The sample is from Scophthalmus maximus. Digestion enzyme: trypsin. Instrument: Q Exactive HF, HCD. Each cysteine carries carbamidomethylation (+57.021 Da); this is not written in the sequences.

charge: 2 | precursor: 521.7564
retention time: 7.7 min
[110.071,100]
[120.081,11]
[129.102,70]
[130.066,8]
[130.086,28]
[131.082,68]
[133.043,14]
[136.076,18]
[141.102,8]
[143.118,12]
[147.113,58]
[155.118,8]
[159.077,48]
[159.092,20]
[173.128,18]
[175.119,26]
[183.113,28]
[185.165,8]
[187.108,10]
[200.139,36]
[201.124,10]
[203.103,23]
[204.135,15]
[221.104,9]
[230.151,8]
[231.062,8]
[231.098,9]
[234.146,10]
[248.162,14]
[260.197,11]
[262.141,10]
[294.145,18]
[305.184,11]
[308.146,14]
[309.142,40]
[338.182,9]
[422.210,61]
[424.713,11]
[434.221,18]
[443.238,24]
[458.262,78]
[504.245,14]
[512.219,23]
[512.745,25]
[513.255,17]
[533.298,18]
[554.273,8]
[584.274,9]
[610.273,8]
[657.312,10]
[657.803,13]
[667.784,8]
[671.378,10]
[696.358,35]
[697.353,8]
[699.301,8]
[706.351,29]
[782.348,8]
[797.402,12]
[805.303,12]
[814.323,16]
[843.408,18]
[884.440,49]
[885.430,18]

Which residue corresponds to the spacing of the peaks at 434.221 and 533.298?
The match is valine (V): gap 99.077, residue mass 99.068.

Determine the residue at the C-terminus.
That is lysine (K).

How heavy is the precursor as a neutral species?
1041.498 Da = 2 × (m/z − 1.00728).

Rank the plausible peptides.
SASTYVEASK, high

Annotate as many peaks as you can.
129.102 y1-H2O+
130.086 y1-NH3+
131.082 a2+
136.076 Y immonium
147.113 y1+
159.077 b2+
234.146 y2+
305.184 y3+
434.221 y4+
512.745 parent-H2O++
533.298 y5+
696.358 y6+
797.402 y7+
884.440 y8+

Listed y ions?
y1, y2, y3, y4, y5, y6, y7 and y8.

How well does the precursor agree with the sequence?
The expected m/z is 521.7562, making the error +0.4 ppm.